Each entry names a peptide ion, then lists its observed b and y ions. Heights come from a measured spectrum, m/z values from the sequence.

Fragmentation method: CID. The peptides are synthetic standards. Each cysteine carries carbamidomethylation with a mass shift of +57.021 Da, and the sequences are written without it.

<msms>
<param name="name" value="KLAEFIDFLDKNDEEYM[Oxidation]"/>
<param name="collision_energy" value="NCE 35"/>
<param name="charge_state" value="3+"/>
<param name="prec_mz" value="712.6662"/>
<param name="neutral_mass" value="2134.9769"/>
<Mz>242.186 295.171 313.223 329.117 351.713 409.226 442.266 458.159 482.761 530.200 539.303 586.742 587.202 589.334 596.816 660.864 702.229 702.419 717.790 717.885 774.332 775.398 816.272 817.445 839.920 847.866 904.441 912.388 944.367 947.906 964.514 985.973 1004.448 1059.394 1077.598 1172.478 1192.625 1319.546 1320.720 1434.573 1434.763</Mz>
<rel_int>1 1 1 13 1 1 1 2 1 1 2 1 2 2 1 3 4 4 1 1 1 7 2 4 18 1 72 1 2 1 4 100 1 4 2 1 2 1 1 1 1</rel_int>
<ann>"b(2)" "b(5)^2" "b(3)" "y(2)" "b(6)^2" "b(7)^2" "b(4)" "y(3)" "b(8)^2" "y(8)^2" "b(9)^2" "y(9)^2" "y(4)" "b(5)" "b(10)^2" "b(11)^2" "y(5)" "b(6)" "y(11)^2" "b(12)^2" "y(12)^2" "b(13)^2" "y(6)" "b(7)" "b(14)^2" "y(13)^2" "b(15)^2" "y(14)^2" "y(7)" "y(15)^2" "b(8)" "b(16)^2" "y(16)^2" "y(8)" "b(9)" "y(9)" "b(10)" "y(10)" "b(11)" "y(11)" "b(12)"</ann>
</msms>

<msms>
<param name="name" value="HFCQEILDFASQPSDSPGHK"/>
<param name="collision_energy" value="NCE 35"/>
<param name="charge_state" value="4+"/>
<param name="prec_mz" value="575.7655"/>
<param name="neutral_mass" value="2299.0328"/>
<Mz>171.100 214.106 223.086 243.117 263.143 275.468 284.172 285.135 287.116 318.154 320.656 341.193 347.165 351.637 364.172 408.179 412.698 438.246 445.165 458.209 464.721 476.728 495.904 520.244 522.234 525.278 533.599 555.762 595.769 619.299 629.297 631.287 640.305 672.642 674.803 686.810 702.266 718.650 721.665 727.337 738.832 743.352 787.359 799.894 815.350 824.390 864.415 888.388 928.435 928.445 931.904 952.448 980.431 1008.460 1039.480 1043.462 1110.517 1348.599</Mz>
<rel_int>2 1 1 2 2 1 1 2 2 1 2 1 1 13 1 45 7 1 7 8 45 7 28 27 12 6 12 51 7 3 62 16 2 7 5 65 36 3 4 19 3 100 2 16 46 4 2 1 4 4 1 1 1 1 1 6 1 1</rel_int>
<ann>"y(3)^2" "y(6)^3" "b(3)^2" "y(7)^3" "y(5)^2" "y(8)^3" "y(2)" "b(2)" "b(4)^2" "y(9)^3" "y(6)^2" "y(3)" "y(10)^3" "b(5)^2" "y(7)^2" "b(6)^2" "y(8)^2" "y(4)" "b(3)" "y(13)^3" "b(7)^2" "y(9)^2" "y(14)^3" "y(10)^2" "b(8)^2" "y(5)" "y(15)^3" "y(11)^2" "b(9)^2" "y(17)^3" "y(12)^2" "b(10)^2" "y(6)" "y(18)^3" "b(11)^2" "y(13)^2" "b(5)" "b(19)^3" "y(19)^3" "y(7)" "b(12)^2" "y(14)^2" "b(13)^2" "y(15)^2" "b(6)" "y(8)" "y(16)^2" "b(15)^2" "b(7)" "y(17)^2" "b(16)^2" "y(9)" "b(17)^2" "y(18)^2" "y(10)" "b(8)" "y(11)" "b(11)"</ann>
</msms>

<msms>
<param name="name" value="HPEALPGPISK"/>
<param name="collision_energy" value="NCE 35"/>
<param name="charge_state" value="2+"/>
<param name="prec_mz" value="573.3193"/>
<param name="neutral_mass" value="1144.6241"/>
<Mz>234.145 235.119 251.155 274.645 299.682 323.171 347.229 351.682 356.224 364.162 391.742 400.208 435.199 444.282 456.751 500.267 501.303 548.283 598.356 645.336 702.357 711.440 782.477 799.410 911.520 912.494 999.526 1008.572</Mz>
<rel_int>16 73 1 1 1 1 6 1 1 2 2 1 4 5 1 2 4 22 81 1 9 13 57 1 100 60 9 45</rel_int>
<ann>"y(2)" "b(2)" "y(5)^2" "b(5)^2" "y(6)^2" "b(6)^2" "y(3)" "b(7)^2" "y(7)^2" "b(3)" "y(8)^2" "b(8)^2" "b(4)" "y(4)" "b(9)^2" "b(10)^2" "y(5)" "b(5)" "y(6)" "b(6)" "b(7)" "y(7)" "y(8)" "b(8)" "y(9)" "b(9)" "b(10)" "y(10)"</ann>
</msms>

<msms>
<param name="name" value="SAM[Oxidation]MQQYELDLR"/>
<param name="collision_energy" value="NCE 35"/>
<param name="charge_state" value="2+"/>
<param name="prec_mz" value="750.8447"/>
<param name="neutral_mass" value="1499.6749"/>
<Mz>288.203 306.112 403.230 437.152 468.743 516.314 565.211 598.292 645.357 671.810 693.269 707.329 808.420 856.333 936.479 985.375 1064.537 1098.459 1195.578 1213.486 1326.570 1342.613</Mz>
<rel_int>43 14 36 10 1 33 22 2 44 100 29 13 60 21 58 22 49 33 49 25 15 1</rel_int>
<ann>"y(2)" "b(3)" "y(3)" "b(4)" "y(7)^2" "y(4)" "b(5)" "y(9)^2" "y(5)" "y(10)^2" "b(6)" "y(11)^2" "y(6)" "b(7)" "y(7)" "b(8)" "y(8)" "b(9)" "y(9)" "b(10)" "b(11)" "y(10)"</ann>
</msms>

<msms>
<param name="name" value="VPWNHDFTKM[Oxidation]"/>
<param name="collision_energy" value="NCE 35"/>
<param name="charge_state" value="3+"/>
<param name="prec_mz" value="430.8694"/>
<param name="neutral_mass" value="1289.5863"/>
<Mz>147.578 166.053 197.128 198.102 271.636 294.148 317.658 329.149 375.172 383.208 395.196 448.706 454.700 497.251 499.230 542.264 547.740 563.277 596.266 634.310 657.291 749.337 794.350 896.405 908.393 997.453 1094.472</Mz>
<rel_int>1 3 4 1 1 1 3 1 9 1 5 1 2 1 1 6 31 4 100 1 3 1 1 1 1 1 1</rel_int>
<ann>"y(2)^2" "y(1)" "b(2)" "y(3)^2" "y(4)^2" "y(2)" "b(5)^2" "y(5)^2" "b(6)^2" "b(3)" "y(3)" "b(7)^2" "y(7)^2" "b(4)" "b(8)^2" "y(4)" "y(8)^2" "b(9)^2" "y(9)^2" "b(5)" "y(5)" "b(6)" "y(6)" "b(7)" "y(7)" "b(8)" "y(8)"</ann>
</msms>

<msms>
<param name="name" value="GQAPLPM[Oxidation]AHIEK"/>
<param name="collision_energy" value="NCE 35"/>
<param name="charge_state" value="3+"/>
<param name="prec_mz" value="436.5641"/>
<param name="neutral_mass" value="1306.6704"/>
<Mz>147.113 186.087 195.123 257.124 263.653 276.155 299.171 354.177 389.239 421.215 460.226 467.261 477.758 516.768 526.298 561.802 564.314 597.336 711.349 744.371 782.387 841.424 919.445 954.508</Mz>
<rel_int>1 14 1 14 1 1 1 1 1 5 1 1 1 1 100 46 1 1 1 1 1 2 1 1</rel_int>
<ann>"y(1)" "b(2)" "y(3)^2" "b(3)" "y(4)^2" "y(2)" "y(5)^2" "b(4)" "y(3)" "y(7)^2" "b(9)^2" "b(5)" "y(8)^2" "b(10)^2" "y(4)" "y(10)^2" "b(6)" "y(5)" "b(7)" "y(6)" "b(8)" "y(7)" "b(9)" "y(8)"</ann>
</msms>

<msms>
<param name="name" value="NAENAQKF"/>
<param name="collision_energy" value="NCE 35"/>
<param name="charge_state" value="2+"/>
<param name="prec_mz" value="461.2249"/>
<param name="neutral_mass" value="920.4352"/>
<Mz>166.086 186.087 294.181 304.164 315.130 368.685 378.685 404.203 422.240 429.173 493.277 500.210 607.320 628.269 736.362 756.363 807.400</Mz>
<rel_int>34 46 62 1 24 1 24 15 17 13 17 20 55 54 100 53 6</rel_int>
<ann>"y(1)" "b(2)" "y(2)" "y(5)^2" "b(3)" "y(6)^2" "b(7)^2" "y(7)^2" "y(3)" "b(4)" "y(4)" "b(5)" "y(5)" "b(6)" "y(6)" "b(7)" "y(7)"</ann>
</msms>

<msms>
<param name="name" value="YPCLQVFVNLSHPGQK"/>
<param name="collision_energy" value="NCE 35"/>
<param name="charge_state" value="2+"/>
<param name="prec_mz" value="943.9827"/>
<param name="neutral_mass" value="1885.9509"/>
<Mz>332.193 421.154 429.246 440.735 490.270 534.238 563.804 566.305 613.338 653.337 677.367 761.365 766.421 778.390 813.925 862.451 870.930 880.464 908.433 979.532 1007.502 1121.545 1126.600 1225.669 1234.629 1321.661 1353.727 1458.720 1466.811 1612.794 1626.842 1740.853</Mz>
<rel_int>6 17 39 4 1 4 6 8 4 35 5 19 33 11 45 29 83 100 41 25 9 12 43 39 6 11 21 29 9 1 17 28</rel_int>
<ann>"y(3)" "b(3)" "y(4)" "y(8)^2" "y(9)^2" "b(4)" "y(10)^2" "y(5)" "y(11)^2" "y(6)" "y(12)^2" "b(6)" "y(7)" "b(13)^2" "y(14)^2" "y(15)^2" "b(15)^2" "y(8)" "b(7)" "y(9)" "b(8)" "b(9)" "y(10)" "y(11)" "b(10)" "b(11)" "y(12)" "b(12)" "y(13)" "b(14)" "y(14)" "b(15)"</ann>
</msms>

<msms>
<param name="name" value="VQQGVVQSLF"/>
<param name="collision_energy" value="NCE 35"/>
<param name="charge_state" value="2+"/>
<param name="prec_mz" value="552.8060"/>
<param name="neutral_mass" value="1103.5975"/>
<Mz>166.086 228.134 279.170 356.193 366.202 413.214 494.261 512.283 593.329 611.351 692.398 739.410 749.419 826.442 877.478 939.526</Mz>
<rel_int>8 3 3 3 8 3 32 84 100 32 1 18 2 5 2 24</rel_int>
<ann>"y(1)" "b(2)" "y(2)" "b(3)" "y(3)" "b(4)" "y(4)" "b(5)" "y(5)" "b(6)" "y(6)" "b(7)" "y(7)" "b(8)" "y(8)" "b(9)"</ann>
</msms>

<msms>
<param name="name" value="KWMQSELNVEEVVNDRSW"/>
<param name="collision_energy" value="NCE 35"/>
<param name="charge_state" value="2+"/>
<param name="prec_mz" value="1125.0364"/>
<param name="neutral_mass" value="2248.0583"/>
<Mz>315.182 446.222 448.230 563.257 567.265 574.281 623.300 661.313 677.300 730.362 737.356 776.369 790.355 794.884 838.400 875.437 901.425 902.429 903.439 967.949 979.475 1004.480 1017.482 1022.991 1060.989 1116.551 1133.522 1232.591 1245.593 1346.634 1374.636 1459.718 1473.704 1572.773 1588.760 1675.792 1686.816 1801.843 1803.851 1934.891 1957.944</Mz>
<rel_int>1 9 53 15 2 5 1 8 82 2 2 100 15 1 1 85 3 4 27 3 31 79 18 35 30 20 78 56 27 100 26 70 33 37 23 49 6 22 27 30 1</rel_int>
<ann>"b(2)" "b(3)" "y(3)" "y(4)" "y(9)^2" "b(4)" "b(10)^2" "b(5)" "y(5)" "y(12)^2" "b(12)^2" "y(6)" "b(6)" "y(13)^2" "y(14)^2" "y(7)" "b(15)^2" "y(15)^2" "b(7)" "y(16)^2" "b(16)^2" "y(8)" "b(8)" "b(17)^2" "y(17)^2" "b(9)" "y(9)" "y(10)" "b(10)" "y(11)" "b(11)" "y(12)" "b(12)" "b(13)" "y(13)" "y(14)" "b(14)" "b(15)" "y(15)" "y(16)" "b(16)"</ann>
</msms>